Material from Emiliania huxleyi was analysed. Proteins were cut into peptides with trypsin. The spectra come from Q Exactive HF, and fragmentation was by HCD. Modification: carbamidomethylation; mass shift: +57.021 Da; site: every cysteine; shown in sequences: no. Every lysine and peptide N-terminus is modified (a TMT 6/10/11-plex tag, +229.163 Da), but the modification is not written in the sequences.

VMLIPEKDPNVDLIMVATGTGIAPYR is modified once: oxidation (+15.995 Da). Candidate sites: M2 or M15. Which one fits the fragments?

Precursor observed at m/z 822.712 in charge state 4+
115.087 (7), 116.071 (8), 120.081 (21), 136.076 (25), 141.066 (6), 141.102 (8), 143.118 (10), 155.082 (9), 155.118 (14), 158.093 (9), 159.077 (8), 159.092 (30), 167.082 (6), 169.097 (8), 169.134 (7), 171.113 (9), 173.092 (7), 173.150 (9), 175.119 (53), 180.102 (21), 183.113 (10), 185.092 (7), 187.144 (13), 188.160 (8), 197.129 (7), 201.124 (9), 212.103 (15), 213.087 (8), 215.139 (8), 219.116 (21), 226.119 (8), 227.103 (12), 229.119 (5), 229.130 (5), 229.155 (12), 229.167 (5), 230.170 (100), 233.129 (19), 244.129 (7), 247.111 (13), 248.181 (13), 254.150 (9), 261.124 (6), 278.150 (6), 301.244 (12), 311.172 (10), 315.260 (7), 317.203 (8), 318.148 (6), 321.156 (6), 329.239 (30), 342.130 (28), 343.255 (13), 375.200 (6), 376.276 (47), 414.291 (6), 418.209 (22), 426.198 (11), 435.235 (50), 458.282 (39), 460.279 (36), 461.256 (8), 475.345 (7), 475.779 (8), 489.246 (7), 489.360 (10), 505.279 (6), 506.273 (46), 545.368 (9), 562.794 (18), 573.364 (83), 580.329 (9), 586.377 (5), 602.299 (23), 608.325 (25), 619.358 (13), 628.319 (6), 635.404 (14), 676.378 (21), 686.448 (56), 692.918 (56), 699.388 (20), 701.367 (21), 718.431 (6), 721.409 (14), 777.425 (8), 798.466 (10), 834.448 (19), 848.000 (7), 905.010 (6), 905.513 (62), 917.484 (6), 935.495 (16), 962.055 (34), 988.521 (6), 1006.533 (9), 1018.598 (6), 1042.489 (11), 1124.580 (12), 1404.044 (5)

On the basis of b3 at 573.364, b4 at 686.448 and b12++ at 905.513, the site that fits is M15, not M2. The answer is M15, corresponding to VMLIPEKDPNVDLIM(+15.99)VATGTGIAPYR.

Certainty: near certain
Identified fragments: 230.170 cleaved tag; 573.364 b3; 905.513 b12++; 686.448 b4; 692.918 b8++; 175.119 y1; 435.235 y3; 506.273 y4; 460.279 b2; 962.055 b13++; 329.239 b1; 136.076 imm(Y); 418.209 y3-NH3; 676.378 y6; 219.116 internal-M(+15.99)V-CO; 699.388 internal-PEKD; 233.129 internal-PY-CO; 834.448 y8; 935.495 y9; 212.103 internal-PN; 635.404 b7++; 619.358 y5; 247.111 internal-M(+15.99)V; 227.103 internal-PE; 301.244 a1; 426.198 internal-DPNV; 798.466 b10++; 311.172 internal-PNV; 143.118 internal-VA-CO; 545.368 a3; 158.093 y1-NH3; 201.124 internal-DL-CO; 1006.533 y10; 171.113 internal-VA; 155.082 internal-AT-H2O; 141.102 internal-AP-CO; 159.077 internal-TG; 169.097 internal-AP; 777.425 y7; 213.087 internal-DP; 185.092 internal-DP-CO; 489.246 y4-NH3; 173.092 internal-AT; 848.000 b11++; 917.484 y9-H2O; 1018.598 b14++; 261.124 internal-PY; 318.148 internal-M(+15.99)VA; 141.066 internal-TG-H2O; 321.156 y2-NH3; 988.521 y10-H2O; 229.119 internal-DL